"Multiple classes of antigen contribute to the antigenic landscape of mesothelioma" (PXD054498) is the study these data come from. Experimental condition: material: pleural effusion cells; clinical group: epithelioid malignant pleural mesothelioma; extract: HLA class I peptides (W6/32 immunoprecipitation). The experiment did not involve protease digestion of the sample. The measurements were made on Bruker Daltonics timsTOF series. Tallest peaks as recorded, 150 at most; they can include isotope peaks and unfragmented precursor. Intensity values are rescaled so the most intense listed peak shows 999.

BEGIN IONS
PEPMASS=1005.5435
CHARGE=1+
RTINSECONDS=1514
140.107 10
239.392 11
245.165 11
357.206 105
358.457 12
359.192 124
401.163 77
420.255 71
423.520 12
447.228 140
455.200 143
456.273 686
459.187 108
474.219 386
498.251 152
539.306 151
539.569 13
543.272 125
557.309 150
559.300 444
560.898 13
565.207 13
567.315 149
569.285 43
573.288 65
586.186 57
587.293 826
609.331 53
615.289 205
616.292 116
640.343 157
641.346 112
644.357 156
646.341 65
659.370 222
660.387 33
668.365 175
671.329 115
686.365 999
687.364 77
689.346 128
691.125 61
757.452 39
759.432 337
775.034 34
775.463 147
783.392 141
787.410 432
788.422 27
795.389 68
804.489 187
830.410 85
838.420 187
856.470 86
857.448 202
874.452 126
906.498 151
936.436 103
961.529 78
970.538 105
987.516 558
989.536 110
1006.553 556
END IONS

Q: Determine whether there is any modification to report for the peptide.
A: Negative.

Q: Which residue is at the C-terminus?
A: That is leucine or isoleucine (L/I).

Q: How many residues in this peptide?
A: The peptide is 9 residues long.

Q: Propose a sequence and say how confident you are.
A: TEKDLVTSL
Reliability: 0.99
Other contenders: none

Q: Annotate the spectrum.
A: [(359.192, "b3"), (474.219, "b4"), (559.300, "a5"), (569.285, "b5-H2O"), (587.293, "b5"), (668.365, "b6-H2O"), (686.365, "b6"), (687.364, "b6 13C"), (757.452, "y7-H2O"), (759.432, "a7"), (775.463, "y7"), (787.410, "b7"), (788.422, "b7 13C"), (856.470, "b8-H2O"), (857.448, "b8-NH3"), (874.452, "b8"), (987.516, "parent-H2O")]

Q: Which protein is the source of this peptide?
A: Prolyl 4-hydroxylase subunit alpha-1 (P4HA1, P13674), residues 34 to 42.

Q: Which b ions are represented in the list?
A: b3, b4, b5, b6, b7 and b8.